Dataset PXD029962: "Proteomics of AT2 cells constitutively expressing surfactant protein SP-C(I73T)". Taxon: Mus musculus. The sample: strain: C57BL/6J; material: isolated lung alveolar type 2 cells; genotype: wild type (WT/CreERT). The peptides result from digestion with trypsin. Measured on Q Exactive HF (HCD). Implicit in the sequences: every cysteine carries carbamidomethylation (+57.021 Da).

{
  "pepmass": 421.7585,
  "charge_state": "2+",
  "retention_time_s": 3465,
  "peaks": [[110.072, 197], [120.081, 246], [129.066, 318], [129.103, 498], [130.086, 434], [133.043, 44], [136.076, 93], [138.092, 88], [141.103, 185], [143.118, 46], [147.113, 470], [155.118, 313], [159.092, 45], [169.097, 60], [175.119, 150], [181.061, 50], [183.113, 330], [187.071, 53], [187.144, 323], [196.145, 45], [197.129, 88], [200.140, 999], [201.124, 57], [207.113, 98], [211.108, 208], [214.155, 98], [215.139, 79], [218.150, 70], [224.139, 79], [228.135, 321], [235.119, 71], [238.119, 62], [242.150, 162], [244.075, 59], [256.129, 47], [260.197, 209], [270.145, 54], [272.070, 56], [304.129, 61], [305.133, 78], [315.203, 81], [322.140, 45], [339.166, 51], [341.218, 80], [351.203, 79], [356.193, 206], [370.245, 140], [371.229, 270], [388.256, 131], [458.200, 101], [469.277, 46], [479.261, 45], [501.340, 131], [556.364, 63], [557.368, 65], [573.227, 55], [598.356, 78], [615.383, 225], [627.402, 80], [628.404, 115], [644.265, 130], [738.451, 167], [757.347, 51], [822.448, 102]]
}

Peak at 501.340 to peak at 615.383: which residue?
The spacing comes out at 114.043. That corresponds to asparagine (N), residue mass 114.043.

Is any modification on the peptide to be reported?
None.

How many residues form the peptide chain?
7 residues.

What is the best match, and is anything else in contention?
NLNIQLK, confident

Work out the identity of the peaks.
129.103 → y1-H2O
130.086 → y1-NH3
147.113 → y1
200.140 → a2
211.108 → b2-NH3
228.135 → b2
260.197 → y2
341.218 → int(LNI)
356.193 → int(NIQ)
370.245 → y3-H2O
371.229 → y3-NH3
388.256 → y3
469.277 → int(LNIQ)
501.340 → y4
598.356 → y5-NH3
615.383 → y5